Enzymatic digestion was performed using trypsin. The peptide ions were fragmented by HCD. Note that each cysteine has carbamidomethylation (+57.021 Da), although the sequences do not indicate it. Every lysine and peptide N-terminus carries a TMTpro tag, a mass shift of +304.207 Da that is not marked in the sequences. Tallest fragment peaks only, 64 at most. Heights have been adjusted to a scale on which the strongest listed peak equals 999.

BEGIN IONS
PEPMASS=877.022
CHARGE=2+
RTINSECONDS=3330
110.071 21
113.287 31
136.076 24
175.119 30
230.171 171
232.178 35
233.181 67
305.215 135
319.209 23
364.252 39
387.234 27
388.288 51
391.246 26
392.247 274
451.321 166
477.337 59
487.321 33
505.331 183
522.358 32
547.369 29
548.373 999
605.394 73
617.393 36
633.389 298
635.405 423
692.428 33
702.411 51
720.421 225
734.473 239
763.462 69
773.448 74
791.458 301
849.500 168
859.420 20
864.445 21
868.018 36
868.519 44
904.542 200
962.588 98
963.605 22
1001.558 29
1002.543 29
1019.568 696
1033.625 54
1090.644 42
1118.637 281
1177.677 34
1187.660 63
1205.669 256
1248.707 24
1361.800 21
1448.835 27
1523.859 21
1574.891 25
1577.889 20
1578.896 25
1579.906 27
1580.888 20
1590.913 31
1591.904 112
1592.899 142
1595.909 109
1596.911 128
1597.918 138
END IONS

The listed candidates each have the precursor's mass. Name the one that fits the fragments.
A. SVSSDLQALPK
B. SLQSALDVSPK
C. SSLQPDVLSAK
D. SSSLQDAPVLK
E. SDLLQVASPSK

(B)

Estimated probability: 99%
Peak assignments: tag ion (305.22); a1 (364.25); b1 (392.25); y1 (451.32); a2 (477.34); b2-18 (487.32); b2 (505.33); y2 (548.37); a3 (605.39); y3-18 (617.39); b3 (633.39); y3 (635.41); a4 (692.43); b4-18 (702.41); b4 (720.42); y4 (734.47); a5 (763.46); b5-18 (773.45); b5 (791.46); y5 (849.50); precursor-18^2 (868.02); precursor-18^2 iso1 (868.52); b6 (904.54); y6 (962.59); b7-18 (1001.56); b7-17 (1002.54); b7 (1019.57); y7 (1033.63); a8 (1090.64); b8 (1118.64); a9 (1177.68); b9-18 (1187.66); b9 (1205.67); y9 (1248.71); y10 (1361.80)